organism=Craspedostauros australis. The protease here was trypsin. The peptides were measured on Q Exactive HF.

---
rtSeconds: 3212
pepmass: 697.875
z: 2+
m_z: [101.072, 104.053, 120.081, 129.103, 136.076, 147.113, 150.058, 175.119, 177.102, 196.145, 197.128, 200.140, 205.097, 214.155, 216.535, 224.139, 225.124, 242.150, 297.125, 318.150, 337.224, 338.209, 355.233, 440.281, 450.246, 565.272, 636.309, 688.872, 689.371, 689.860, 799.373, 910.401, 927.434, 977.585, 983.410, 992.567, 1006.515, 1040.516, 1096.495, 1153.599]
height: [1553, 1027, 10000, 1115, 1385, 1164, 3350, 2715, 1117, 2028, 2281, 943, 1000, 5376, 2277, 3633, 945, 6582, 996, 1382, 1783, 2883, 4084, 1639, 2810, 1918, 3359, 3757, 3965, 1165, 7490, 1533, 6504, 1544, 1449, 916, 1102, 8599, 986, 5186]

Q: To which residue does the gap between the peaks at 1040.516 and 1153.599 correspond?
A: Gap: 113.083 | Match: leucine or isoleucine (L/I) | Residue mass: 113.084

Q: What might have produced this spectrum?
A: QLILQYADFQR
Confidence: confident

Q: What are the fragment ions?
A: 101.072 is a1, 120.081 is imm(F), 136.076 is imm(Y), 175.119 is y1, 214.155 is a2, 224.139 is b2-18, 225.124 is b2-17, 242.150 is b2, 337.224 is b3-18, 338.209 is b3-17, 355.233 is b3, 450.246 is y3, 565.272 is y4, 636.309 is y5, 688.872 is precursor-18^2+, 689.371 is precursor-18^2+ M+1, 799.373 is y6, 910.401 is y7-17, 927.434 is y7, 1040.516 is y8, 1153.599 is y9

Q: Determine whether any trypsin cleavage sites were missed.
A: No missed cleavages.

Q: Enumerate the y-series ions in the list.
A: y1, y3, y4, y5, y6, y7, y8 and y9.